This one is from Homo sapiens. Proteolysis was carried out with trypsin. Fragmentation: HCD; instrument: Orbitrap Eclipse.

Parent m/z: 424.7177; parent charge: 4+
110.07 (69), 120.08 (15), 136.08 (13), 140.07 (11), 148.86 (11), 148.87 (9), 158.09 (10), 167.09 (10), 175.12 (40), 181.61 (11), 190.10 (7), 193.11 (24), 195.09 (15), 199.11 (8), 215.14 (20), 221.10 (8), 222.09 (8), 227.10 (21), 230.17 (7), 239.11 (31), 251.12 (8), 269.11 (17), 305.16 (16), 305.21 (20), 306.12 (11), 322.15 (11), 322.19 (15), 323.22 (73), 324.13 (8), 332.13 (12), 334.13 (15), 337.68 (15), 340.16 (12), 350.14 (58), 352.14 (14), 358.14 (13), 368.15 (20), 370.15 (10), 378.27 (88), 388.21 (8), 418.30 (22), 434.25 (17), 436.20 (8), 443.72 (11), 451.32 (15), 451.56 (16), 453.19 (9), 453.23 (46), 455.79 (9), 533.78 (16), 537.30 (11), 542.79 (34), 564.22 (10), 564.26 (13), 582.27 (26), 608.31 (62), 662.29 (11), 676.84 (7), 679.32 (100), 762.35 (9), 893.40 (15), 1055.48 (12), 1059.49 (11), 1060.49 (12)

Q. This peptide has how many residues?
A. 11 residues.

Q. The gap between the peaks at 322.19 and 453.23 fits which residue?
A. The peaks are 131.04 apart, matching methionine (M) with residue mass 131.04.

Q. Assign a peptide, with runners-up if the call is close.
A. (tmtpro)-LETHMTPEMFR, probability 99%

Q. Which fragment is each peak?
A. imm(H) 110.07 | imm(F) 120.08 | y1-NH3 158.09 | y1 175.12 | y2-NH3 305.16 | intact tag 305.21 | y2 322.19 | y5^2+ 340.16 | internal ETH-H2O 350.14 | internal THM-H2O 352.14 | internal PEM 358.14 | internal ETH 368.15 | internal THM 370.15 | b1 418.30 | y3-NH3 436.20 | y3 453.23 | y4-H2O 564.26 | y4 582.27 | y5-NH3 662.29 | y5 679.32 | y6-H2O 762.35 | y7-H2O 893.40

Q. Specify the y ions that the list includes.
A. y1, y2, y3, y4 and y5.

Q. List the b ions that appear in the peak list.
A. b1.

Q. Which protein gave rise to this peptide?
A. ATP-dependent RNA helicase A (DHX9, Q08211), residues 785 to 795.

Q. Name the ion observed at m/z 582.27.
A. Ion: y4. m/z: 582.27. Corresponds to the last 4 residues (EMFR), charge 1+.